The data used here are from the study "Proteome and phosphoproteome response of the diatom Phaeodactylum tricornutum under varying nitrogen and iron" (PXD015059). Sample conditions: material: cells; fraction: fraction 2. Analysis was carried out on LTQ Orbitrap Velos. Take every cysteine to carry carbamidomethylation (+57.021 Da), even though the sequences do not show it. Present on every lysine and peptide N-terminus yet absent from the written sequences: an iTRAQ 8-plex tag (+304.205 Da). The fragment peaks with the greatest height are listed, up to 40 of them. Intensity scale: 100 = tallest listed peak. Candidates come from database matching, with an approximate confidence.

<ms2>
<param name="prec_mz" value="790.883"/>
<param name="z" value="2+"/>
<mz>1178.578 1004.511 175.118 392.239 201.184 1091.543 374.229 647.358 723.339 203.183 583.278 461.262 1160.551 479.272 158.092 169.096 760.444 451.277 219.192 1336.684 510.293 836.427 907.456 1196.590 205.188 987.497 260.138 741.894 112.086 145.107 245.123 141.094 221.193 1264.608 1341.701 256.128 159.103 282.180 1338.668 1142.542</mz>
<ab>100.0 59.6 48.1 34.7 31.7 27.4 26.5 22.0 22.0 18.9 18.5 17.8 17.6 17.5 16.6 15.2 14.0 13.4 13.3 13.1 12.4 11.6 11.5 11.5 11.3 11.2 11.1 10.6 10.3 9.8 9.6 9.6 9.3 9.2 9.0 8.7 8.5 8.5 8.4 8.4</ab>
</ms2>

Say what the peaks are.
175.118 y1, 583.278 y5, 392.239 b1, 479.272 b2, 647.358 b4, 760.444 b5, 158.092 y1-17, 245.123 y2-17, 723.339 y7-98, 836.427 y8-98, 907.456 y9-98, 1004.511 y10-98, 1091.543 y11-98, 461.262 b2-18, 451.277 a2, 741.894 precursor-98^2, 169.096 PA internal, 256.128 SPA internal, 282.180 PAL internal, 112.086 imm(R-17)

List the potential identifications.
SSPALAS[+79.9663]FSSSR [0.90]

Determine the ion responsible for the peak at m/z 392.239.
m/z 392.239 is b1: the first residue (S), charge 1+.

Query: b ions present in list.
b1, b2, b4 and b5.

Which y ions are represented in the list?
y1 and y5.